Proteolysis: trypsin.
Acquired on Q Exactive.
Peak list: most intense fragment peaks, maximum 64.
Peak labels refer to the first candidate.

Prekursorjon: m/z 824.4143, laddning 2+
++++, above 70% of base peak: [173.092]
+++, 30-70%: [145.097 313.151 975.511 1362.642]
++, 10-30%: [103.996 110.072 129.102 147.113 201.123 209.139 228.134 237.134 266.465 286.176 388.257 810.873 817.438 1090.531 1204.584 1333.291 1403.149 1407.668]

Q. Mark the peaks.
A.
147.113	y1 +K
388.257	y4 +GAL
817.438	y8
975.511	y10 +SA
1090.531	y11 +D
1204.584	y12 +N
1362.642	y14 +SA
173.092	b2 +TA
286.176	b3 +L
129.102	y1-H2O
145.097	a2
201.123	internal-LS
228.134	internal-IN

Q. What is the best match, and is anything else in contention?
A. TALSANDSASDINGALK
Posterior probability: 0.99

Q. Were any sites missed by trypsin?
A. Missed cleavages: none.

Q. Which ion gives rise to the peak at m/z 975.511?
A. Assignment for m/z 975.511: y10, i.e. the last 10 residues (SASDINGALK), charge 1+.

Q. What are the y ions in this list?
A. y1, y4, y8, y10, y11, y12 and y14.

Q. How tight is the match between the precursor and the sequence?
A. Calculated m/z: 824.4128; error: +1.8 ppm.